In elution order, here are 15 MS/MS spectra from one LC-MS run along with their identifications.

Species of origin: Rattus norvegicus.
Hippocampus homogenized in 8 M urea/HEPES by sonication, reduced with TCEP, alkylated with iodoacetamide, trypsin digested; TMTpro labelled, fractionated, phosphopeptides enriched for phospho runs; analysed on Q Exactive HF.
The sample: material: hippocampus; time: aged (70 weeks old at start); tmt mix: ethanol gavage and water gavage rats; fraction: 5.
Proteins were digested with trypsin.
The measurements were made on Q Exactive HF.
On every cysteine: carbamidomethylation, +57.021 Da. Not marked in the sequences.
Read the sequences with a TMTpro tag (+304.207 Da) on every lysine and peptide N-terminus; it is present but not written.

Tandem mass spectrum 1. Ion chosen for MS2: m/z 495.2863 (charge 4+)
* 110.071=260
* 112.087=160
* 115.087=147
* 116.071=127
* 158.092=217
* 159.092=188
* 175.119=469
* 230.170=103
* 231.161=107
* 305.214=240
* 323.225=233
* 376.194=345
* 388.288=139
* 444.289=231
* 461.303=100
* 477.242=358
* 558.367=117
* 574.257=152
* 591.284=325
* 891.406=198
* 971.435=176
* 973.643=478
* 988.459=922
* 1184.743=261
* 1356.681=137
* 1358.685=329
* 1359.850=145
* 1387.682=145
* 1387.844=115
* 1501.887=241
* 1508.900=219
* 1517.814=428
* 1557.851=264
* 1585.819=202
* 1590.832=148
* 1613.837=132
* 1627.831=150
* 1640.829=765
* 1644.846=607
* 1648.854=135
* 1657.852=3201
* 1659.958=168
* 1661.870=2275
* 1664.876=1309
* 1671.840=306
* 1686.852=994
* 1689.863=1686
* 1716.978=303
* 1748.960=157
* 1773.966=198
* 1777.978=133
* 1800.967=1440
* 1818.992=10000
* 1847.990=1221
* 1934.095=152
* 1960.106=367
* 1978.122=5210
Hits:
- RPKPGGWNTGGSR (90%)
Chemical formula: C74[13C]14H142N24[15N]4O23
Observed mass: 1977.116 Da
Labelled peaks:
ion	m/z
y1 +R	175.12
y4 +GGS	376.19
y5 +T	477.24
y6 +N	591.28
y9 +GGW	891.41
y10 +P	988.46
y12 +PK	1517.81
b1++ +R	231.16
b2 +P	558.37
b7	1387.84
b8 +N	1501.89
b10 +TG	1659.96
b11 +G	1716.98
y1-NH3	158.09
y6-NH3	574.26
y10-NH3	971.44
b3-NH3	973.64
b6-NH3	1184.74
a7	1359.85
parent	1978.12
Imm-R-NH3	112.09
Imm-W	159.09
tag ion	305.21

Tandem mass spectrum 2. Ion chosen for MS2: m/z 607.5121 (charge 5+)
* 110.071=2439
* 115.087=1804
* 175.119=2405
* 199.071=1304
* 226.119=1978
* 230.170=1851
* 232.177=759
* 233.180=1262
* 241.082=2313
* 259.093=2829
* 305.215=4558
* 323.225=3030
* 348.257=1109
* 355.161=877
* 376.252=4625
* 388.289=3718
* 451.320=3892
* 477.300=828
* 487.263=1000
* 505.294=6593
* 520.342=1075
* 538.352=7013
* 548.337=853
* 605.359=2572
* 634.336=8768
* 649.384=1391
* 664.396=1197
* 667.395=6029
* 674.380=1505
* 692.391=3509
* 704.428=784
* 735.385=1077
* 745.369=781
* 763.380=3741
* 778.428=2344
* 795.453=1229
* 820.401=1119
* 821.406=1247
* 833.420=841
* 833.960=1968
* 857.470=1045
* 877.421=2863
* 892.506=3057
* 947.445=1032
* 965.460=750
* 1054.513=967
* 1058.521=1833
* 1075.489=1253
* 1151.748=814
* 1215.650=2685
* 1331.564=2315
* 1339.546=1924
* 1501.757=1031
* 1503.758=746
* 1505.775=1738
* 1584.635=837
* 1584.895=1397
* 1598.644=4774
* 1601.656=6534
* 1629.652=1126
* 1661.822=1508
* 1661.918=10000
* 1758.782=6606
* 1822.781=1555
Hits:
- AEEEGGSEEEVGDKSPQESK (99%)
Chemical formula: C108[13C]21H208N26[15N]6O50
Observed mass: 3032.524 Da
Labelled peaks:
ion	m/z
y1 +K	451.32
y2 +S	538.35
y3 +E	667.40
y4 +Q	795.45
y5 +P	892.51
b1 +A	376.25
b2 +E	505.29
b3 +E	634.34
b4 +E	763.38
b5 +G	820.40
b6 +G	877.42
y2-H2O	520.34
y3-H2O	649.38
y4-NH3	778.43
b4-H2O	745.37
b8-H2O	1075.49
a1	348.26
a2	477.30
a4	735.39
int(PQE)	355.16
int(GDK)	605.36
int(GDKS)	692.39
int(VGDK)	704.43
tag ion	305.22

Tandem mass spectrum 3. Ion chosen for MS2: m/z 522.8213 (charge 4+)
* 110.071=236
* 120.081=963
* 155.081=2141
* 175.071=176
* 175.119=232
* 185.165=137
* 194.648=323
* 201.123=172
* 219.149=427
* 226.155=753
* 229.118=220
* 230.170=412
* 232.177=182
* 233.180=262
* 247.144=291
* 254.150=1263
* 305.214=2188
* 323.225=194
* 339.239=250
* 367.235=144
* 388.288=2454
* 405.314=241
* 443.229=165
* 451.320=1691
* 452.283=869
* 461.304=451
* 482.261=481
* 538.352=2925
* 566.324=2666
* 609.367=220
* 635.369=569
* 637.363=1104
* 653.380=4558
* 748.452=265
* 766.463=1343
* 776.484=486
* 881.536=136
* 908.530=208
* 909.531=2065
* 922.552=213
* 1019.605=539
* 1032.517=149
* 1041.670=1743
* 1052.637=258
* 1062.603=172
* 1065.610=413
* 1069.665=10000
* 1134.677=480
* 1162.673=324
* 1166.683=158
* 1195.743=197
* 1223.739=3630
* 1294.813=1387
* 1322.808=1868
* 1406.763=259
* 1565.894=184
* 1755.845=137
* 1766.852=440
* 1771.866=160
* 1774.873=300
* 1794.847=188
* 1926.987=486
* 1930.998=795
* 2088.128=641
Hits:
- FNAKPGVIDSK (99%)
Chemical formula: C77[13C]21H161N17[15N]6O25
Observed mass: 2087.256 Da
Labelled peaks:
ion	m/z
y1 +K	451.32
y2 +S	538.35
y3 +D	653.38
y4 +I	766.46
y6 +GV	922.55
y7 +P	1019.61
b1 +F	452.28
b2 +N	566.32
b3 +A	637.36
b4 +K	1069.67
b6 +PG	1223.74
b7 +V	1322.81
y3-H2O	635.37
y4-H2O	748.45
b4-NH3	1052.64
a3	609.37
a4	1041.67
a6	1195.74
a7	1294.81
int(PG)	155.08
int(ID-CO)	201.12
int(ID)	229.12
int(PGV)	254.15
int(PGVI)	367.24
int(PGVID)	482.26
Imm-F	120.08
tag ion	305.21

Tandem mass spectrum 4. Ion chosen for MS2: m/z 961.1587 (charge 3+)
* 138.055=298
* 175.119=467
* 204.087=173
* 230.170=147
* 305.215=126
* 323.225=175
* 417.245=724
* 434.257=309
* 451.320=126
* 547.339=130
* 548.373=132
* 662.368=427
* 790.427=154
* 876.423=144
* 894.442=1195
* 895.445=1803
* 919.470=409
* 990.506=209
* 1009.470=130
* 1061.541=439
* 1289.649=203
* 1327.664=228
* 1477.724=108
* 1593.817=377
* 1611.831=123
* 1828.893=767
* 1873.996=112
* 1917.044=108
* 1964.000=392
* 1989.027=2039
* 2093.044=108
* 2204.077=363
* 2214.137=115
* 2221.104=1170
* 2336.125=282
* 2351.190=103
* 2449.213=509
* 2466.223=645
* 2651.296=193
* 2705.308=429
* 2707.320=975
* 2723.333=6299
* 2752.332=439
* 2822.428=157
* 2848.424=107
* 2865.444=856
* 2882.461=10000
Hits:
- EIDQEAAVEVSQLRDPQHDLER (99%)
Chemical formula: C115[13C]7H198N34[15N]2O44
Observed mass: 2880.454 Da
Labelled peaks:
ion	m/z
y1 +R	175.12
y3 +LE	417.25
y7	894.44
y8 +D	1009.47
b1 +E	434.26
b2 +I	547.34
b3 +D	662.37
b4 +Q	790.43
b5 +E	919.47
b6 +A	990.51
b7 +A	1061.54
b9 +VE	1289.65
tag ion	305.22

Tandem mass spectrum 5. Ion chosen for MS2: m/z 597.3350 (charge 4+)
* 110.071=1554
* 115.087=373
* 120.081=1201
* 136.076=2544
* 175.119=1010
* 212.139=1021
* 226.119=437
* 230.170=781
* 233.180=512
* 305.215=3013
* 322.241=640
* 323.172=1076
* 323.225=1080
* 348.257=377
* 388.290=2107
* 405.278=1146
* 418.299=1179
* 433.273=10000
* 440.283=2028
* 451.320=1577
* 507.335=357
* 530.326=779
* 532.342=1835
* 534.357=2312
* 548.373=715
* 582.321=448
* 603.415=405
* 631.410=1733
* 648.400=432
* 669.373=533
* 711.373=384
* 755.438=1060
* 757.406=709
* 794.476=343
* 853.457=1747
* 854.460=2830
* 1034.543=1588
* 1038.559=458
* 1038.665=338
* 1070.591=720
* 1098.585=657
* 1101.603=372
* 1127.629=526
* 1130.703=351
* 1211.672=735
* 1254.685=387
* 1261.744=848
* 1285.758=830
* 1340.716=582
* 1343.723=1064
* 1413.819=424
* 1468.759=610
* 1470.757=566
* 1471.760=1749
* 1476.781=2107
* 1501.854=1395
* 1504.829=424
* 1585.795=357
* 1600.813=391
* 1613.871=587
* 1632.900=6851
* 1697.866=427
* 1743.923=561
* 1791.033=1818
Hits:
- QPPQMSQKPSFVTFR (99%)
Chemical formula: C96[13C]14H174N24[15N]4O28S
Observed mass: 2385.311 Da
Labelled peaks:
ion	m/z
y1 +R	175.12
y5	669.37
y7 +PS	853.46
y8 +K	1285.76
y9 +Q	1413.82
b1 +Q	433.27
b2 +P	530.33
b4 +PQ	755.44
a1	405.28
int(PPQ)	323.17
int(SQK)	648.40
Imm-F	120.08
tag ion	305.22

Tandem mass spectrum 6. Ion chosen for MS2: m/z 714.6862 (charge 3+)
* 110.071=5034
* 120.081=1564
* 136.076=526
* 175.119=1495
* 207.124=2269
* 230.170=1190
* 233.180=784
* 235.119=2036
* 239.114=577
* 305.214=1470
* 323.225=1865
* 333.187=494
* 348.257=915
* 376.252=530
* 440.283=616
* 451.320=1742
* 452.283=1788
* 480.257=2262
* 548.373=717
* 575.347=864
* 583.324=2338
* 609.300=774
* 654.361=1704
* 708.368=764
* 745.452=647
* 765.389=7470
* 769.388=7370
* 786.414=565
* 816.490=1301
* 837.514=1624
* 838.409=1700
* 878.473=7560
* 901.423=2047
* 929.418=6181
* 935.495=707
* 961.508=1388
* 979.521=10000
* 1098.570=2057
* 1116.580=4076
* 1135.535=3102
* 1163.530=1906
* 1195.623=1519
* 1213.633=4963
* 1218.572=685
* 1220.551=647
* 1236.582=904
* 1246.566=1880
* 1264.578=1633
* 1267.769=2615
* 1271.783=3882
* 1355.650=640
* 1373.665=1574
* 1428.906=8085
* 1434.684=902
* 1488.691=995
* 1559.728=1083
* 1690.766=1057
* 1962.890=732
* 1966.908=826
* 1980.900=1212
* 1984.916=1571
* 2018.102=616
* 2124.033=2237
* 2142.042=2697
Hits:
- FMADCPHTIGVEFGTR (99%)
Chemical formula: C88[13C]7H145N23[15N]2O27S2
Observed mass: 2141.037 Da
Labelled peaks:
ion	m/z
y1 +R	175.12
y3 +GT	333.19
y4 +F	480.26
y5 +E	609.30
y6 +V	708.37
y7 +G	765.39
y8 +I	878.47
y9 +T	979.52
y10 +H	1116.58
y11 +P	1213.63
y12 +C	1373.67
y13 +D	1488.69
y14 +A	1559.73
y15 +M	1690.77
b1 +F	452.28
b2 +M	583.32
b3 +A	654.36
b4 +D	769.39
b5 +C	929.42
b7 +PH	1163.53
b8 +T	1264.58
b10 +IG	1434.68
y9-H2O	961.51
y10-H2O	1098.57
y11-H2O	1195.62
y12-H2O	1355.65
b8-H2O	1246.57
a5	901.42
a7	1135.54
a8	1236.58
parent	2142.04
int(PH-CO)	207.12
int(PH)	235.12
int(HT)	239.11
Imm-H	110.07
Imm-F	120.08
tag ion	305.21

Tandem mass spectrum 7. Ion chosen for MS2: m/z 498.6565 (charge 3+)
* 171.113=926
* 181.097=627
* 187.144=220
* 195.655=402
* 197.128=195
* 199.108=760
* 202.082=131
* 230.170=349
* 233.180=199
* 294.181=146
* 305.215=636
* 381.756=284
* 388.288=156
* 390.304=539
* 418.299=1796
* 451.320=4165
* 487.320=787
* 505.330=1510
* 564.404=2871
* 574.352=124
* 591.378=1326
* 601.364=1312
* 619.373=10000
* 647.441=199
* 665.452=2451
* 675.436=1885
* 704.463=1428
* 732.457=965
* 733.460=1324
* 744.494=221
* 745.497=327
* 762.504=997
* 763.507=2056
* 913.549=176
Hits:
- ISNIPTIK (99%)
Chemical formula: C56[13C]14H122N12[15N]4O18
Observed mass: 1492.948 Da
Labelled peaks:
ion	m/z
y1 +K	451.32
y2 +I	564.40
y3 +T	665.45
y4 +P	762.50
y4++	381.76
b1 +I	418.30
b2 +S	505.33
b3 +N	619.37
b4 +I	732.46
y3-H2O	647.44
y4-H2O	744.49
b2-H2O	487.32
b3-H2O	601.36
a1	390.30
a3	591.38
a4	704.46
int(PT-CO)	171.11
int(PT-H2O)	181.10
int(PT)	199.11
int(SN)	202.08
tag ion	305.22

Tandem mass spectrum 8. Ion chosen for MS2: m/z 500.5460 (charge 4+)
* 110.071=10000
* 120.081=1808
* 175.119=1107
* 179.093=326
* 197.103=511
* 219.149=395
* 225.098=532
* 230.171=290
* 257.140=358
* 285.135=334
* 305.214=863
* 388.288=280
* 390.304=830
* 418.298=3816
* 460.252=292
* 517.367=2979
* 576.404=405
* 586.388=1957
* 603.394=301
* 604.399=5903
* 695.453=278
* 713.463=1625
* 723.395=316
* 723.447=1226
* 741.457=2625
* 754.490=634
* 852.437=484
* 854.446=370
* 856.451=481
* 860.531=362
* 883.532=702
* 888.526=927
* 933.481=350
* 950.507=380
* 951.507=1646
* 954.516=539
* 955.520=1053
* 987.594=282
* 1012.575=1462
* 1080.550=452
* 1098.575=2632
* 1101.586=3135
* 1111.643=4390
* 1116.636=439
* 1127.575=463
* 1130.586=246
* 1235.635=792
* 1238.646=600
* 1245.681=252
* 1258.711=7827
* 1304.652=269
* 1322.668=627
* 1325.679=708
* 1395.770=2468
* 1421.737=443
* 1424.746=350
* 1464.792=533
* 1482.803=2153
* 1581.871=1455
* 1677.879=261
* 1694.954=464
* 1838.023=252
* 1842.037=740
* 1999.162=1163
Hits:
- LVSHFVEEFKR (99%)
Chemical formula: C81[13C]14H149N19[15N]4O23
Observed mass: 1998.155 Da
Labelled peaks:
ion	m/z
y1 +R	175.12
y3 +FK	754.49
y4 +E	883.53
y5 +E	1012.58
y6 +V	1111.64
y7 +F	1258.71
y8 +H	1395.77
y9 +S	1482.80
y10 +V	1581.87
b1 +L	418.30
b2 +V	517.37
b3 +S	604.40
b4 +H	741.46
b5 +F	888.53
b6 +V	987.59
b7 +E	1116.64
b8 +E	1245.68
y9-H2O	1464.79
b3-H2O	586.39
b4-H2O	723.45
a1	390.30
a3	576.40
a4	713.46
a5	860.53
parent	1999.16
int(SH-CO)	197.10
int(SH)	225.10
int(HF-CO)	257.14
int(HF)	285.14
Imm-H	110.07
Imm-F	120.08
tag ion	305.21

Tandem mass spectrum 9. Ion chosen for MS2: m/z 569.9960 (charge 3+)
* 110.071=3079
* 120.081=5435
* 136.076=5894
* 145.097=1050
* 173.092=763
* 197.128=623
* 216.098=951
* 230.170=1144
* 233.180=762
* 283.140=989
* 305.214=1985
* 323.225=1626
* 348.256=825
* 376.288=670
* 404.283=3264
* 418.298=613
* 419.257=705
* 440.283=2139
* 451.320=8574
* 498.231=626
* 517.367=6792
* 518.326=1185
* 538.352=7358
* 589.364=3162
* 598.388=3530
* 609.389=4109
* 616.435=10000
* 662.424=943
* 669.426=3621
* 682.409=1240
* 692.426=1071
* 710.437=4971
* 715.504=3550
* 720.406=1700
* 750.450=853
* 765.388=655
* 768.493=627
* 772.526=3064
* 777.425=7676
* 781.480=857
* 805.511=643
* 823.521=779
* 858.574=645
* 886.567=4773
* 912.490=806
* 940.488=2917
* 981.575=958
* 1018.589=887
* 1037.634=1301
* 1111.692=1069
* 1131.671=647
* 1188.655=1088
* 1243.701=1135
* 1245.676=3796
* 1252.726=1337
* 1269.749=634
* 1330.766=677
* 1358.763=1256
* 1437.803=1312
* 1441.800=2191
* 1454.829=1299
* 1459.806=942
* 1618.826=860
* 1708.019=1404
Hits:
- NVAMGYVAFK (99%)
Chemical formula: C67[13C]14H128N14[15N]4O19S
Observed mass: 1706.966 Da
Labelled peaks:
ion	m/z
y1 +K	451.32
y2 +F	598.39
y3 +A	669.43
y4 +V	768.49
b1 +N	419.26
b2 +V	518.33
b3 +A	589.36
b4 +M	720.41
b5 +G	777.43
b6 +Y	940.49
a6	912.49
Imm-F	120.08
Imm-Y	136.08
tag ion	305.21

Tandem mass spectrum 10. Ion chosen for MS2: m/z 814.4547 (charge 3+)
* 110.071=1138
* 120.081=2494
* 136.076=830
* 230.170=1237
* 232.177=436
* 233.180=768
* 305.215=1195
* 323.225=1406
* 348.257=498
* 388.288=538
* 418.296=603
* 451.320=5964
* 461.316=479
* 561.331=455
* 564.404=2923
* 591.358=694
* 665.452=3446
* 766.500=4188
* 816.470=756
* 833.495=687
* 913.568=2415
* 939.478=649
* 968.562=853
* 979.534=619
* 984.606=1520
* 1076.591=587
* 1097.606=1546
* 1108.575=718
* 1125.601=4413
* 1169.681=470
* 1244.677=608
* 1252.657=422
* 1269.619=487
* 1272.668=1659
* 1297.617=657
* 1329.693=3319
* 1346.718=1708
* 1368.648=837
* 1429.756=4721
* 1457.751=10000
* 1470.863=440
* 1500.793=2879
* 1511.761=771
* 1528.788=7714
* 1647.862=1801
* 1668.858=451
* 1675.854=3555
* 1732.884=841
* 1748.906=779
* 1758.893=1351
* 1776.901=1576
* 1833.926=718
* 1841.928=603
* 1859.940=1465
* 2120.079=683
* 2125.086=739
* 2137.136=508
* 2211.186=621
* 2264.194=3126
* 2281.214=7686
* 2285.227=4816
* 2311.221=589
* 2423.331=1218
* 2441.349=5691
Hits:
- RFPQYEFGQAFTTLK (99%)
Chemical formula: C103[13C]14H175N23[15N]4O29
Observed mass: 2440.342 Da
Labelled peaks:
ion	m/z
y1 +K	451.32
y2 +L	564.40
y3 +T	665.45
y4 +T	766.50
y5 +F	913.57
y6 +A	984.61
y8 +GQ	1169.68
b1 +R	461.32
b4 +FPQ	833.50
b6 +YE	1125.60
b7 +F	1272.67
b8 +G	1329.69
b9 +Q	1457.75
b10 +A	1528.79
b11 +F	1675.85
b12 +T	1776.90
b13++ +T	939.48
b2-NH3	591.36
b4-NH3	816.47
b5-NH3	979.53
b6-NH3	1108.58
b10-NH3	1511.76
b12-H2O	1758.89
b13-H2O	1859.94
a6	1097.61
a7	1244.68
a9	1429.76
a10	1500.79
a11	1647.86
a12	1748.91
parent	2441.35
Imm-F	120.08
Imm-Y	136.08
tag ion	305.22

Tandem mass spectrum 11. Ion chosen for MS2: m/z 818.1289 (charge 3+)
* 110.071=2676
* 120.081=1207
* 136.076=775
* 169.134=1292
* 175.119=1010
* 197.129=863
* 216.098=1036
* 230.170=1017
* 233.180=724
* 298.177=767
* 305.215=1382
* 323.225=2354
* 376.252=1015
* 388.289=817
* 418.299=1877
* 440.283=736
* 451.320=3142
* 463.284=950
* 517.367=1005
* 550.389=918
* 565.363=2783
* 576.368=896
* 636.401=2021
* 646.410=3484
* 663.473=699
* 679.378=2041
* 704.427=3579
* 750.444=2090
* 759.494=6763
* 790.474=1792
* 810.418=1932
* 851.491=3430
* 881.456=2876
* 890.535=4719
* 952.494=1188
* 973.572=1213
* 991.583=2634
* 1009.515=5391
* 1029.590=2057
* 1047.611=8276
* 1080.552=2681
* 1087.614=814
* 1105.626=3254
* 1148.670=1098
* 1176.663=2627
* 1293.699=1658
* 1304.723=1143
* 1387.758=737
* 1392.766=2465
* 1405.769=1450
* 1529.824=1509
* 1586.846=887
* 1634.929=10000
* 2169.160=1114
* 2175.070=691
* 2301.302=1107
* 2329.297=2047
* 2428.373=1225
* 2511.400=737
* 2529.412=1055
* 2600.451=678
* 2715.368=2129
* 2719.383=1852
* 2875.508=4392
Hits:
- IVELMTGGAQTPVTNANK (99%)
Chemical formula: C94[13C]14H184N24[15N]4O33S
Observed mass: 2451.365 Da
Labelled peaks:
ion	m/z
y1 +K	451.32
y2 +N	565.36
y3 +A	636.40
y4 +N	750.44
y5 +T	851.49
y7 +PV	1047.61
y8 +T	1148.67
b1 +I	418.30
b2 +V	517.37
b3 +E	646.41
b4 +L	759.49
b5 +M	890.54
b6 +T	991.58
b8 +GG	1105.63
b9 +A	1176.66
b10 +Q	1304.72
b11 +T	1405.77
b6-H2O	973.57
b8-H2O	1087.61
b11-H2O	1387.76
int(PV-CO)	169.13
int(PV)	197.13
int(TN)	216.10
int(TPV)	298.18
tag ion	305.22

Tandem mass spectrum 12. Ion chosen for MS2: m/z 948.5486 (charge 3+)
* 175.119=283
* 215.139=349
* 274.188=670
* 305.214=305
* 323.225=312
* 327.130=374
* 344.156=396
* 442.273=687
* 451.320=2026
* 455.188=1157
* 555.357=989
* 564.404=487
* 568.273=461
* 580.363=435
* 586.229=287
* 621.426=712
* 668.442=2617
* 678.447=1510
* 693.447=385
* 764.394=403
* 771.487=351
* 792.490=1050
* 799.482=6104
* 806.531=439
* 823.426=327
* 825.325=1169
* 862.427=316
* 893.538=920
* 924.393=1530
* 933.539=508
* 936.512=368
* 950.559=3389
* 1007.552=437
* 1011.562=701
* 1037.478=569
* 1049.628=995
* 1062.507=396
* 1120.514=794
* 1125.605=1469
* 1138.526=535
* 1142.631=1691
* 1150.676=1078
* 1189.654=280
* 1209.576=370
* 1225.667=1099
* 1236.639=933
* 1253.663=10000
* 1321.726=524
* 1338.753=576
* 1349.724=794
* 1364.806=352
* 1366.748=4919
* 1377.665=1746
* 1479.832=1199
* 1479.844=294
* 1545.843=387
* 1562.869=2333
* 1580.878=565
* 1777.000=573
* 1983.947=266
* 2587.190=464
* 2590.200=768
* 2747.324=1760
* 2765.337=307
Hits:
- HLLMPDNQIITLTVGTNGGLK (99%)
Chemical formula: C114[13C]14H217N29[15N]4O36S
Observed mass: 2842.624 Da
Labelled peaks:
ion	m/z
y1 +K	451.32
y2 +L	564.40
y3 +G	621.43
y4 +G	678.45
y5 +N	792.49
y6 +T	893.54
y7 +G	950.56
y8 +V	1049.63
y9 +T	1150.68
y11 +TL	1364.81
b1 +H	442.27
b2 +L	555.36
b3 +L	668.44
b4 +M	799.48
b6 +PD	1011.56
b7 +N	1125.61
b8 +Q	1253.66
b9 +I	1366.75
b10 +I	1479.83
b11 +T	1580.88
y7-NH3	933.54
b8-NH3	1236.64
b9-NH3	1349.72
b11-H2O	1562.87
b13-H2O	1777.00
a4	771.49
a8	1225.67
a9	1338.75
int(IT)	215.14
int(PDN)	327.13
int(PDNQ)	455.19
int(PDNQI)	568.27
tag ion	305.21

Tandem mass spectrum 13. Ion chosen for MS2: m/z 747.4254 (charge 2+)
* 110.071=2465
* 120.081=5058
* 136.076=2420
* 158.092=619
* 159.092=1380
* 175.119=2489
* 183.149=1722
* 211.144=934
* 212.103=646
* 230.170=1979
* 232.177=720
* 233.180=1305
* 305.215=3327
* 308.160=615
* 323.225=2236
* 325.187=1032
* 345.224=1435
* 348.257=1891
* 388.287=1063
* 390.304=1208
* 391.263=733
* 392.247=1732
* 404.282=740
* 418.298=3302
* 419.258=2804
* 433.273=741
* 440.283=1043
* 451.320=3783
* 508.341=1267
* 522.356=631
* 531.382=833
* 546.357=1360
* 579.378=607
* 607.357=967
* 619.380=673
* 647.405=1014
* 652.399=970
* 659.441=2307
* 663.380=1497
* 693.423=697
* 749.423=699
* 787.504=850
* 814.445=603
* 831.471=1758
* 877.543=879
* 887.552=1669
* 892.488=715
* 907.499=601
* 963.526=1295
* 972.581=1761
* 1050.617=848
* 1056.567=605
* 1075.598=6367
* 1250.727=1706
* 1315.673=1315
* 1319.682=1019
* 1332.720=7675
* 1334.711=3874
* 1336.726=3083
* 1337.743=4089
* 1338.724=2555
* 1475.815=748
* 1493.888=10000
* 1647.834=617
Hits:
- NPFPFLEGLR (98%)
Chemical formula: C65[13C]7H109N15[15N]2O17
Observed mass: 1492.836 Da
Labelled peaks:
ion	m/z
y1 +R	175.12
y3 +GL	345.22
y7	831.47
y9 +PF	1075.60
b1 +N	419.26
b3 +PF	663.38
b5 +PF	907.50
y1-NH3	158.09
y7-NH3	814.45
a1	391.26
Imm-F	120.08
tag ion	305.22

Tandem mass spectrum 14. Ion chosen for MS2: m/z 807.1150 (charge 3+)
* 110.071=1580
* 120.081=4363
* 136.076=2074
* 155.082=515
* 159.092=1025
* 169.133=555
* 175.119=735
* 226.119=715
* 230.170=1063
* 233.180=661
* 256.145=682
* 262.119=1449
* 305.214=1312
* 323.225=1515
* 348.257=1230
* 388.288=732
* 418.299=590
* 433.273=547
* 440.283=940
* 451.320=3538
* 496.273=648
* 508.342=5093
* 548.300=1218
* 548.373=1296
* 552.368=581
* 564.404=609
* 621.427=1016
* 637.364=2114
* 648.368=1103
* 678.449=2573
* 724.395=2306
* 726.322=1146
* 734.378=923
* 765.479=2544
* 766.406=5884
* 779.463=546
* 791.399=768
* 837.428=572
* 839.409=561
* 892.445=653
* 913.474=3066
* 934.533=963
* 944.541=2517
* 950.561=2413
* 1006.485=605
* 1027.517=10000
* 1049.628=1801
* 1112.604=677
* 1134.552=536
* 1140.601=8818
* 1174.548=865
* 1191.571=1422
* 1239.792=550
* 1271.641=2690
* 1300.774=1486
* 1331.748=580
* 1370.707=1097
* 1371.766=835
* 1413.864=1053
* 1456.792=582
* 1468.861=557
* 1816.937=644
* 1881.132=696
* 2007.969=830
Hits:
- QGFEFNIMVVGQSGLGK (99%)
Chemical formula: C97[13C]14H177N23[15N]4O30S
Observed mass: 2418.323 Da
Labelled peaks:
ion	m/z
y1 +K	451.32
y2 +G	508.34
y3 +L	621.43
y4 +G	678.45
y5 +S	765.48
y7 +GQ	950.56
y8 +V	1049.63
b1 +Q	433.27
b3 +GF	637.36
b4 +E	766.41
b5 +F	913.47
b6 +N	1027.52
b7 +I	1140.60
b8 +M	1271.64
b9 +V	1370.71
a7	1112.60
int(FN)	262.12
Imm-F	120.08
tag ion	305.21

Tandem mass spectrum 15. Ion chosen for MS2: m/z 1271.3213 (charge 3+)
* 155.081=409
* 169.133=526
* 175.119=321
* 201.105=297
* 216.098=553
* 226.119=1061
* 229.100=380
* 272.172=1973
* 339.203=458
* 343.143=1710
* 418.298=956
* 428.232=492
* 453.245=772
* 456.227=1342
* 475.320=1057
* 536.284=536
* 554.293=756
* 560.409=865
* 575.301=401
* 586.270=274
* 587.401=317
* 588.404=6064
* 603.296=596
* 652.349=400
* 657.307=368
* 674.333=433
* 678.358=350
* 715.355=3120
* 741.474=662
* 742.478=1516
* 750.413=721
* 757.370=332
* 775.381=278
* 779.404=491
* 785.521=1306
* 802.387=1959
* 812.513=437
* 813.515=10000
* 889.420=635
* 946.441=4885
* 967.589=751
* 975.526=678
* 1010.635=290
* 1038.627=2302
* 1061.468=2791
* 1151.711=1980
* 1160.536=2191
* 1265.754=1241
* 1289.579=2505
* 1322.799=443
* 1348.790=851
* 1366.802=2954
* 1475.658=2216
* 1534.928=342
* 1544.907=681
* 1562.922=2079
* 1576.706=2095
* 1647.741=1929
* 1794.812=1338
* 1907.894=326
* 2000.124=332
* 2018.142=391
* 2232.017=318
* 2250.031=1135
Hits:
- LGLPGAPGALNTPVPMNLFATWEVDGSSPSCVPR (99%)
Chemical formula: C164[13C]7H268N42[15N]2O50S2
Observed mass: 3810.942 Da
Labelled peaks:
ion	m/z
y1 +R	175.12
y2 +P	272.17
y6	715.36
y7 +S	802.39
y8 +S	889.42
y9 +G	946.44
y10 +D	1061.47
y11 +V	1160.54
y12 +E	1289.58
y13 +W	1475.66
y14 +T	1576.71
y15 +A	1647.74
y16 +F	1794.81
y17 +L	1907.89
y20 +PMN	2250.03
b1 +L	418.30
b2 +G	475.32
b3 +L	588.40
b5 +PG	742.48
b6 +A	813.52
b8 +PG	967.59
b9 +A	1038.63
b10 +L	1151.71
b11 +N	1265.75
b12 +T	1366.80
b14 +PV	1562.92
b18	2018.14
y20-H2O	2232.02
b12-H2O	1348.79
b14-H2O	1544.91
b18-H2O	2000.12
a3	560.41
a6	785.52
a9	1010.64
a14	1534.93
int(PG)	155.08
int(PM-CO)	201.11
int(NT)	216.10
int(PGA)	226.12
int(PM)	229.10
int(LPGA)	339.20
int(PMN)	343.14
int(PGALN)	453.25
int(PMNL)	456.23
int(PGALNT)	554.29
int(PMNLF)	603.30
int(PVPMNL)	652.35
int(PMNLFA)	674.33